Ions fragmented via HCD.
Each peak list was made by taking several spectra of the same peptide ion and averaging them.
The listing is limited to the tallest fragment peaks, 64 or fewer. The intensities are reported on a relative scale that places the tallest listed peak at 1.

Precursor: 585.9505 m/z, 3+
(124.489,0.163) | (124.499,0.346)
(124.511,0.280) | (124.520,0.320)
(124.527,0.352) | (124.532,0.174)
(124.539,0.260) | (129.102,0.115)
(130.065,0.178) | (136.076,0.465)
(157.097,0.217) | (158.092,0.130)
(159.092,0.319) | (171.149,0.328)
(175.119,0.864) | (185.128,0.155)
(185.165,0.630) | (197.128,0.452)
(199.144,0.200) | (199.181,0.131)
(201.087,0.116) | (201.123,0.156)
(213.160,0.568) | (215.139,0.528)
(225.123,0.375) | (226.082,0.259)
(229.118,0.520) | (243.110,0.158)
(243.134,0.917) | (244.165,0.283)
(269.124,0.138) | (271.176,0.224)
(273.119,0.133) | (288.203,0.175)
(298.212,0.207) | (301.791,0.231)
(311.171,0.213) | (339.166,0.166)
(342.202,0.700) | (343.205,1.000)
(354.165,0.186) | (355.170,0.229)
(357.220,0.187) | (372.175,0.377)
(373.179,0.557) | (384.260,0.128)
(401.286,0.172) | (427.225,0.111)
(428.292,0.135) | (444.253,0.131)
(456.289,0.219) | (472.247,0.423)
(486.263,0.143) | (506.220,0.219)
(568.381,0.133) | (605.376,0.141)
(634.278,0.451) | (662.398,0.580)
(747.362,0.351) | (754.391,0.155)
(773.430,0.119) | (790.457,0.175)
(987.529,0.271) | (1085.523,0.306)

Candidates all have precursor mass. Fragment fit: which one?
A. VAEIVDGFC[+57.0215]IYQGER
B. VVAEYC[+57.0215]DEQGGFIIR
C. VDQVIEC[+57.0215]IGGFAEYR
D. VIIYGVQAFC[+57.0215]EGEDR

B, which is VVAEYC[+57.0215]DEQGGFIIR. Matched b and y fragment ions: 1 for A, 7 for B, 1 for C and 4 for D.

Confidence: 99%
Labelled peaks:
136.076,immonium Y
158.092,y1-17
171.149,a2
175.119,y1
199.144,b2
271.176,y2-17
288.203,y2
384.260,y3-17
401.286,y3
605.376,y5
662.398,y6
773.430,y7-17
790.457,y7